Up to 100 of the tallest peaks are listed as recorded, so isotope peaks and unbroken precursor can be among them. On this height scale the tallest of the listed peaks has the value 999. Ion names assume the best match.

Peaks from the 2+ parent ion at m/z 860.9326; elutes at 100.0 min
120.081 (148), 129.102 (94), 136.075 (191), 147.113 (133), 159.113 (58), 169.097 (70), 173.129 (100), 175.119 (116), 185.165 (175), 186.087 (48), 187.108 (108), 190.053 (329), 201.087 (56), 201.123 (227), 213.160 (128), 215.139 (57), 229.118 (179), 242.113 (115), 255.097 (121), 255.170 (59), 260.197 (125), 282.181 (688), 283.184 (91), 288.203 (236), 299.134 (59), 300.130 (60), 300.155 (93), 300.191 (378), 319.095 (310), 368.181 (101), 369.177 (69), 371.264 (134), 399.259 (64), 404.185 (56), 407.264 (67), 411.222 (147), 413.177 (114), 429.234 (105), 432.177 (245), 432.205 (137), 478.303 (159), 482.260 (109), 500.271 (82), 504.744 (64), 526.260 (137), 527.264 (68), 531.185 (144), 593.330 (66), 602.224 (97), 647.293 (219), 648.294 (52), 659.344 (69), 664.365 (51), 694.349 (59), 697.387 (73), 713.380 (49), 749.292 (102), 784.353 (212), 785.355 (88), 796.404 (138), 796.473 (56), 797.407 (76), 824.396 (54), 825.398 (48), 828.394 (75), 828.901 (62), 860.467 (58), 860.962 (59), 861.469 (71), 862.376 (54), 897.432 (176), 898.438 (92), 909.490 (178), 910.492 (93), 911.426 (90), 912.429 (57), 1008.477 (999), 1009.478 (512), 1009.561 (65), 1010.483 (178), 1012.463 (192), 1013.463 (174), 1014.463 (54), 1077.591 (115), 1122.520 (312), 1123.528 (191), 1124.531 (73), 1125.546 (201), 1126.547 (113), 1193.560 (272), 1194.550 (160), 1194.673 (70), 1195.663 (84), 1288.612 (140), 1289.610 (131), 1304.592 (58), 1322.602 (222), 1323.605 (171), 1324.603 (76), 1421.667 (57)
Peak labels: 147.113 y1, 260.197 y2, 407.264 y3, 478.303 y4, 593.330 y5, 664.365 y6, 824.396 y7, 911.426 y8, 1008.477 y9, 504.744 y9^2, 1122.520 y10, 1193.560 y11, 1322.602 y12, 1421.667 y13, 187.108 b2, 300.191 b3, 399.259 b4, 713.380 b7, 129.102 y1-H2O, 1304.592 y12-H2O, 169.097 b2-H2O, 282.181 b3-H2O, 159.113 a2, 371.264 a4, 299.134 NPS internal, 300.155 VEA internal, 429.234 SLVE internal, 531.185 PSC(+57.02)AD internal, 602.224 PSC(+57.02)ADA internal, 120.081 F immonium, 283.184 b3-H2O isotope, 825.398 y7 isotope, 912.429 y8 isotope, 1009.478 y9 isotope, 1010.483 y9 2nd isotope, 1123.528 y10 isotope, 1124.531 y10 2nd isotope, 1323.605 y12 isotope, 1324.603 y12 2nd isotope
Candidate sequences:
1. VSLVEANPSC(+57.02)ADAFLK, probability 0.99
Elemental formula: C75H121N19O25S
Calculated mass: 1719.8502 Da
Mass error: +0.3 ppm
Matched intensity: 47%
Cleavages seen: 14 of 15
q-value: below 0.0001
From protein: Complement C4B (Chido/Rodgers blood group) (LOC127366977, A0A8C4ES51)
Measured neutral mass: 1719.851 Da

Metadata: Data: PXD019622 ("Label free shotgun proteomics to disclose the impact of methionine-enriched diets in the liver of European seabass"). Sample from Dicentrarchus labrax. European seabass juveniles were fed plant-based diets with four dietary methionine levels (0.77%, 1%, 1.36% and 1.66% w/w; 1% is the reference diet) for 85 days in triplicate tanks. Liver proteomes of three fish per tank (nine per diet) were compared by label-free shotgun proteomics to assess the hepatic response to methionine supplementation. Sample conditions: material: liver; time: 85 days of feeding. Digestion was done with trypsin. The experiment used Q Exactive as its mass spectrometer.